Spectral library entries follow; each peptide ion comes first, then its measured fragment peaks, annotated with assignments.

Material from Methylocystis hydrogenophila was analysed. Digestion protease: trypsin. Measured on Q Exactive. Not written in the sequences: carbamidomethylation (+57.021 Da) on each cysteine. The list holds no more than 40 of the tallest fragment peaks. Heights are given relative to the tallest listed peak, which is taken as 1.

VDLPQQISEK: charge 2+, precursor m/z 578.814
* {84.08, 0.07} [immonium K-NH3]
* {86.10, 0.99} [immonium L/I]
* {104.05, 0.06}
* {110.07, 0.05}
* {129.07, 0.04}
* {129.10, 0.11} [y1-H2O]
* {130.09, 0.07} [y1-NH3]
* {136.08, 0.05}
* {147.11, 0.13} [y1]
* {157.10, 0.07}
* {169.10, 0.07}
* {173.09, 0.04}
* {185.09, 0.07}
* {187.11, 0.17} [a2]
* {201.12, 0.29} [IS internal]
* {204.13, 0.05}
* {215.10, 0.49} [b2]
* {226.12, 0.11} [PQ internal]
* {229.12, 0.04} [DL internal]
* {248.16, 0.04}
* {328.19, 0.07} [b3]
* {354.18, 0.17} [PQQ internal]
* {363.19, 0.14} [y3]
* {406.71, 0.07} [y7-NH3 2+]
* {415.22, 0.85} [y7 2+]
* {461.24, 0.05}
* {467.26, 0.11} [LPQQ internal]
* {471.77, 0.16} [y8 2+]
* {476.27, 0.08} [y4]
* {499.26, 0.06}
* {587.30, 0.04} [y5-NH3]
* {604.33, 0.11} [y5]
* {715.36, 0.05} [y6-NH3]
* {725.36, 0.09}
* {732.39, 0.12} [y6]
* {753.38, 0.07}
* {754.37, 0.04}
* {829.44, 1.00} [y7]
* {942.52, 0.13} [y8]
* {1057.55, 0.11} [y9]
ID confidence: near certain

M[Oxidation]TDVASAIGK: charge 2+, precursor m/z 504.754
* {70.07, 0.27}
* {72.08, 0.25} [immonium V]
* {74.06, 0.15} [immonium T]
* {84.05, 0.24}
* {84.08, 0.17} [immonium K-NH3]
* {86.10, 1.00} [immonium L/I]
* {89.07, 0.15}
* {101.07, 0.13}
* {104.05, 0.16} [immonium M]
* {110.07, 0.56}
* {129.07, 0.23}
* {129.10, 0.31} [y1-H2O]
* {130.09, 0.16} [y1-NH3]
* {147.08, 0.20}
* {147.11, 0.33} [y1]
* {173.13, 0.14}
* {175.07, 0.18}
* {175.12, 0.27}
* {204.13, 0.44} [y2]
* {221.10, 0.16} [a2]
* {244.09, 0.14}
* {249.09, 0.26} [b2]
* {258.14, 0.12} [VAS internal]
* {270.14, 0.14}
* {275.17, 0.12}
* {317.22, 0.17} [y3]
* {417.72, 0.17}
* {472.76, 0.14} [p-CH4SO 2+]
* {475.29, 0.22} [y5]
* {487.24, 0.15}
* {495.75, 0.13} [p-H2O 2+]
* {546.32, 0.49} [y6]
* {561.33, 0.14}
* {574.32, 0.20}
* {645.39, 0.21} [y7]
* {721.35, 0.30}
* {760.42, 0.33} [y8]
* {766.37, 0.13}
* {776.37, 0.17}
* {871.45, 0.12}
ID confidence: near certain

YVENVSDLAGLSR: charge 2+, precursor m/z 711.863
* {110.07, 0.09}
* {120.08, 0.06}
* {129.10, 0.08}
* {136.08, 0.44} [immonium Y]
* {147.11, 0.06}
* {175.12, 0.08} [y1]
* {185.16, 0.12}
* {213.09, 0.13}
* {234.15, 0.11}
* {235.14, 0.57} [a2]
* {244.09, 0.09} [EN internal]
* {262.15, 0.05} [y2]
* {263.14, 0.26} [b2]
* {283.14, 0.19}
* {288.12, 1.00}
* {311.14, 0.36}
* {343.16, 0.06} [VEN internal]
* {392.18, 0.05} [b3]
* {401.20, 0.14}
* {432.26, 0.12} [y4]
* {446.22, 0.05}
* {503.29, 0.11} [y5]
* {506.23, 0.07} [b4]
* {572.22, 0.11}
* {605.29, 0.05} [b5]
* {616.38, 0.17} [y6]
* {731.41, 0.11} [y7]
* {818.44, 0.62} [y8]
* {892.50, 0.05}
* {917.51, 0.14} [y9]
* {961.39, 0.05}
* {962.48, 0.09}
* {991.46, 0.09}
* {1031.55, 0.21} [y10]
* {1039.55, 0.04}
* {1075.56, 0.09}
* {1142.58, 0.05} [y11-H2O]
* {1143.58, 0.06} [y11-H2O isotope]
* {1160.59, 0.39} [y11]
* {1188.64, 0.06}
ID confidence: near certain

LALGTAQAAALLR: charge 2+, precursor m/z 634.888
* {101.07, 0.08} [immonium Q]
* {110.07, 0.11}
* {120.08, 0.42}
* {129.10, 0.10}
* {136.08, 0.10}
* {143.12, 0.08} [LG-CO internal]
* {147.11, 0.07}
* {157.13, 0.49} [a2]
* {169.13, 0.07}
* {171.11, 0.11} [LG internal]
* {173.13, 0.14}
* {175.12, 0.24} [y1]
* {185.13, 0.82} [b2]
* {197.13, 0.08}
* {201.12, 0.09}
* {233.16, 0.11}
* {242.15, 0.09} [ALG internal]
* {253.19, 0.08}
* {254.15, 0.08} [LGT-H2O internal]
* {272.16, 0.12} [LGT internal]
* {288.20, 0.10} [y2]
* {298.21, 0.08} [b3]
* {325.19, 0.13}
* {343.20, 0.11} [ALGT internal]
* {401.29, 0.08} [y3]
* {448.77, 0.10} [y9-H2O 2+]
* {472.32, 0.16} [y4]
* {477.28, 0.11} [y10-H2O 2+]
* {527.36, 0.12}
* {533.82, 0.17} [y11-H2O 2+]
* {543.36, 0.31} [y5]
* {614.40, 0.53} [y6]
* {695.45, 0.13}
* {742.46, 0.60} [y7]
* {813.49, 0.57} [y8]
* {914.54, 0.36} [y9]
* {953.55, 0.14} [y10-H2O]
* {971.56, 1.00} [y10]
* {1084.65, 0.32} [y11]
* {1155.69, 0.07} [y12]
ID confidence: near certain

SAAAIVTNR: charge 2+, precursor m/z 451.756
* {69.41, 0.07}
* {70.07, 0.08}
* {72.08, 0.09} [immonium V]
* {84.05, 0.05}
* {84.08, 0.07}
* {86.10, 0.47} [immonium L/I]
* {87.06, 0.07} [immonium N]
* {110.07, 0.05}
* {115.09, 0.14} [AA-CO internal]
* {129.07, 0.03}
* {129.10, 0.07}
* {130.09, 0.03}
* {131.08, 0.66} [a2]
* {136.08, 0.06}
* {143.08, 0.18} [AA internal]
* {147.11, 0.07}
* {157.13, 0.07} [AI-CO internal]
* {159.08, 1.00} [b2]
* {175.12, 0.20} [y1]
* {185.09, 0.17}
* {185.13, 0.03} [AI internal]
* {185.16, 0.07}
* {212.10, 0.06} [b3-H2O]
* {230.11, 0.83} [b3]
* {256.17, 0.05} [AAI internal]
* {272.13, 0.05} [y2-NH3]
* {273.16, 0.07} [a4]
* {283.14, 0.06} [b4-H2O]
* {289.16, 0.03} [y2]
* {301.15, 0.40} [b4]
* {301.68, 0.06} [y5 2+]
* {373.18, 0.03} [y3-NH3]
* {390.21, 0.35} [y3]
* {414.23, 0.06} [b5]
* {489.28, 0.92} [y4]
* {602.36, 0.74} [y5]
* {602.46, 0.03}
* {673.40, 0.56} [y6]
* {703.41, 0.03}
* {744.44, 0.55} [y7]
ID confidence: near certain

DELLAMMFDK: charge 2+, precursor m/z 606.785
* {84.05, 0.03} [immonium E-H2O]
* {84.08, 0.02} [immonium K-NH3]
* {86.10, 0.33} [immonium L/I]
* {88.04, 0.03} [a1]
* {102.06, 0.04} [immonium E]
* {104.05, 0.06} [immonium M]
* {120.08, 0.03} [immonium F]
* {129.10, 0.04} [y1-H2O]
* {130.09, 0.02} [y1-NH3]
* {147.11, 0.07} [y1]
* {181.06, 0.10}
* {185.06, 0.02}
* {185.13, 0.02} [LA internal]
* {199.07, 0.06}
* {199.18, 0.11} [LL-CO internal]
* {203.08, 0.05} [AM internal]
* {217.08, 0.49} [a2]
* {226.12, 0.02}
* {227.18, 0.06} [LL internal]
* {244.13, 0.02} [y2-H2O]
* {245.08, 1.00} [b2]
* {262.14, 0.13} [y2]
* {263.09, 0.03} [MM internal]
* {289.10, 0.03}
* {298.21, 0.03} [LLA internal]
* {312.15, 0.02}
* {316.17, 0.06} [LAM internal]
* {330.17, 0.04} [a3]
* {334.13, 0.07} [AMM internal]
* {340.15, 0.03} [b3-H2O]
* {358.16, 0.31} [b3]
* {394.14, 0.04} [MFD internal]
* {409.21, 0.20} [y3]
* {447.21, 0.02} [LAMM internal]
* {471.25, 0.03} [b4]
* {540.25, 0.14} [y4]
* {671.29, 0.18} [y5]
* {742.33, 0.53} [y6]
* {855.41, 0.37} [y7]
* {968.50, 0.16} [y8]
ID confidence: near certain